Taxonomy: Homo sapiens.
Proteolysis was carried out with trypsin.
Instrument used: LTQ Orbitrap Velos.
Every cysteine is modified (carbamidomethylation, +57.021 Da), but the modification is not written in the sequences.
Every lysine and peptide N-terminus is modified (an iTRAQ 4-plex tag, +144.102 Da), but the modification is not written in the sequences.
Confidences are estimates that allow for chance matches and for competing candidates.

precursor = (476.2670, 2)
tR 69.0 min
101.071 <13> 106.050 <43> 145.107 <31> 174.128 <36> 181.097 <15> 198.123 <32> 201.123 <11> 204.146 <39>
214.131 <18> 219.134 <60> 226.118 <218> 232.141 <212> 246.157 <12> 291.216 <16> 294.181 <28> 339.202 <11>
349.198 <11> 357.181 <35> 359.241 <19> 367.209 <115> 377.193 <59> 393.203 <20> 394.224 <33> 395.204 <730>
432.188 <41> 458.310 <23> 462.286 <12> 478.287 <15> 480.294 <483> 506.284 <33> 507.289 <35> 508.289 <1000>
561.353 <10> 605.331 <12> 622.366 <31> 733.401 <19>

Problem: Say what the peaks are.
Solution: 106.050: y1+ | 219.134: y2+ | 232.141: b1+ | 395.204: b2+ | 508.289: b3+ | 733.401: b5+ | 201.123: y2-H2O+ | 377.193: b2-H2O+ | 204.146: a1+ | 367.209: a2+ | 480.294: a3+ | 198.123: PQ-CO internal | 226.118: PQ internal | 339.202: LPQ internal | 101.071: imm Q | 145.107: tag ion

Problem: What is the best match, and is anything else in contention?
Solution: SYLPQIS
Confidence: high
Lower-ranked matches: none close